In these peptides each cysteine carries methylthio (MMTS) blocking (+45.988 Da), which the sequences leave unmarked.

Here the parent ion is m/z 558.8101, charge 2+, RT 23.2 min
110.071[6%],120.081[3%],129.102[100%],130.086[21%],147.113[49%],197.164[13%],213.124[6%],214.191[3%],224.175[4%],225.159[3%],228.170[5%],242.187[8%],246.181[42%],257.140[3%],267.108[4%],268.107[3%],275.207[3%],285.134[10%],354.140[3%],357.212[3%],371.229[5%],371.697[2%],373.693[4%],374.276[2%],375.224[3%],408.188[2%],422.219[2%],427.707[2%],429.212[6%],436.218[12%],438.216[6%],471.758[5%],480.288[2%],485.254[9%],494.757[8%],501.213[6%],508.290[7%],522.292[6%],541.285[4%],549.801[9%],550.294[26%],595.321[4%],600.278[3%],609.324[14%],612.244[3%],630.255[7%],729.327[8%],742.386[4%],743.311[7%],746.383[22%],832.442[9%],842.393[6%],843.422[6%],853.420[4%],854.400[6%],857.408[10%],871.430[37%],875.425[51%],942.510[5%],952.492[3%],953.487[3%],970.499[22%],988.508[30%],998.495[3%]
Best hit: KIEHSFEVK [confident, 99%]
Formula: C51H81N13O15; Calculated mass: 1115.5975 Da; Precursor error: +7.3 ppm; Bond coverage: 8 of 8; Precursor neutral mass: 1115.606 Da; Residues the ladder does not order: none
Annotated peaks: y1 147.113, y2 246.181, y3 375.224, y4 522.292, y5 609.324, y6 746.383, y6^2+ 373.693, y7 875.425, y7^2+ 438.216, y8 988.508, y8^2+ 494.757, b2 242.187, b3 371.229, b4 508.290, b5 595.321, b6 742.386, b6^2+ 371.697, b7 871.430, b7^2+ 436.218, b8 970.499, y1-18 129.102, y1-17 130.086, y2-18 228.170, y3-18 357.212, y7-18 857.408, y7-18^2+ 429.212, b2-18 224.175, b2-17 225.159, b7-18 853.420, b7-17 854.400, b7-17^2+ 427.707, b8-18 952.492, a2 214.191, a8 942.510, precursor-18^2+ 549.801, precursor-17^2+ 550.294, int(EH) 267.108, int(EHS) 354.140, int(EHSF) 501.213, imm H 110.071, imm F 120.081

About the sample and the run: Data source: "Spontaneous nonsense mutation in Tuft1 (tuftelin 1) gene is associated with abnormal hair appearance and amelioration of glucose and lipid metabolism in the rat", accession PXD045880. In terms of species, the sample is from Rattus norvegicus. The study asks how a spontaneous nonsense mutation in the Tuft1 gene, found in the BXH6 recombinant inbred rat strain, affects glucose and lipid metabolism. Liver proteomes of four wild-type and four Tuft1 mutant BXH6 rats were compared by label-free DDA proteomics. Conditions of this sample: strain: BXH6 recombinant inbred; material: liver; genotype: Tuft1 nonsense mutant. Digestion was done with trypsin. Mass spectrometer Orbitrap Exploris 480, fragmentation HCD.